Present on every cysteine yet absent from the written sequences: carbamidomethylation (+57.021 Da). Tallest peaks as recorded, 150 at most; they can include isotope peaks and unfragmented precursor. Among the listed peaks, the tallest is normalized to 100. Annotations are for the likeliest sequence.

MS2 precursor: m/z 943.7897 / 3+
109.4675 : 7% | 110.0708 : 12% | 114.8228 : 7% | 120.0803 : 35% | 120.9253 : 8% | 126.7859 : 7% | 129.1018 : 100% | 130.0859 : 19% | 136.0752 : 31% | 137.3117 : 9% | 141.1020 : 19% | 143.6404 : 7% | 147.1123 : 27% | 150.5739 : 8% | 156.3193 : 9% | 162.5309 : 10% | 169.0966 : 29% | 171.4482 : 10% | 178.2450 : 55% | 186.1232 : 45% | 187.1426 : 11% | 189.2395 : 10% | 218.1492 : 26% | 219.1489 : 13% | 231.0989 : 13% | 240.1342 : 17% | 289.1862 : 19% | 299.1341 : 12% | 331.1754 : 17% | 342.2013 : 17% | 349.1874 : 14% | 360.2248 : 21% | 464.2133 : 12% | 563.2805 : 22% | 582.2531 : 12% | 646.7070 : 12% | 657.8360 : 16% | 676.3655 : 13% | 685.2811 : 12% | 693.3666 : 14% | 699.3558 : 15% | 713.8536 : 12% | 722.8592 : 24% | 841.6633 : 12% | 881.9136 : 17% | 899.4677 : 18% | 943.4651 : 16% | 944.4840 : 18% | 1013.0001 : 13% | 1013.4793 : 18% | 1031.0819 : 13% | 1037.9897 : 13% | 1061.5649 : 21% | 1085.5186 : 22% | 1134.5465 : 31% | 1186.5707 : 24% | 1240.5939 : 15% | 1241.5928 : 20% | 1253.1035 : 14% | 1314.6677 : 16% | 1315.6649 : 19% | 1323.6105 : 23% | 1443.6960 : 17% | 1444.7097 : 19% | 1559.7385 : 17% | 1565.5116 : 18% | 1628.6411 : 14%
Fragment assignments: y1 (147.11), y2 (218.15), y3 (289.19), y4 (360.22), y8 (899.47), y10 (1085.52), y11 (1186.57), y12 (1314.67), y12++ (657.84), y13 (1443.70), y16++ (881.91), b2 (186.12), b3 (349.19), b4 (464.21), b5 (563.28), b6 (676.37), y1-H2O (129.10), y1-NH3 (130.09), b2-NH3 (169.10), b3-H2O (331.18), internal ET (231.10), internal VIE (342.20), immonium F (120.08), immonium Y (136.08), y12 M+1 (1315.66), y13 M+1 (1444.71)
Peptide: GKYDVIEVYGFDEKTGETYFQAAAK, confident, 99%
Modified residues: none; Chemical formula: C130H189N29O42; Calculated monoisotopic mass: 2828.3545 Da; Error: -2.6 ppm; Explained intensity: 51%; Cleavages seen: 15 of 24; Observed mass: 2828.347 Da; Order not fixed by the main ion series: G1-K2, E7-Y9, G10-D12, G16-E17, T18-Q21

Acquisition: In terms of species, the sample is from Prevotella intermedia ATCC 25611 = DSM 20706. Conditions of this sample: strain: ATCC 25611; medium: brain-heart infusion and tryptic soy broth with hemin, vitamin K and cysteine; time: 24 h growth. The proteins had been digested by trypsin. Fragment spectra were generated by HCD and measured on Orbitrap Fusion Lumos.